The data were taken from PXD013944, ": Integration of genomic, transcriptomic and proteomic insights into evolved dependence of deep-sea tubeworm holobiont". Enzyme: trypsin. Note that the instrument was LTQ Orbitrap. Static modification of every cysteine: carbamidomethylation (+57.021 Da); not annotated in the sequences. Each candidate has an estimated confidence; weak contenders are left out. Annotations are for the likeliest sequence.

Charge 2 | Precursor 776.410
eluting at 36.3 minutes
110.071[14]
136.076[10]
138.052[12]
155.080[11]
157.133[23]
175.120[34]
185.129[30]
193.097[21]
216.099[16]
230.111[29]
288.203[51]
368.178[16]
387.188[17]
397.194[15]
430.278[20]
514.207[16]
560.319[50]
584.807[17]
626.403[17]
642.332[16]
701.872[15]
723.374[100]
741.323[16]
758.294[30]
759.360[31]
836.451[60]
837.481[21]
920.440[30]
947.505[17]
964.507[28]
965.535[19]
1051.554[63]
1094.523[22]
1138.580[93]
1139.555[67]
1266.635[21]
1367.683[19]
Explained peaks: 175.120 -> y1 +R, 288.203 -> y2 +L, 560.319 -> y5 +GTN, 723.374 -> y6 +Y, 836.451 -> y7 +L, 964.507 -> y8 +Q, 1051.554 -> y9 +S, 1138.580 -> y10 +S, 1266.635 -> y11 +Q, 1367.683 -> y12 +T, 185.129 -> b2 +LA, 947.505 -> y8-NH3, 157.133 -> a2, 216.099 -> internal QS, 230.111 -> internal TQ, 136.076 -> imm Y
Leading candidate: LATQSSQLYGTNLR
Est. probability: 99%
Not ruled out: -
PTMs: none | Chemical formula: C66H110N20O23 | Share of listed intensity explained: 59% | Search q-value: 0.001 | Neutral mass: 1550.805 Da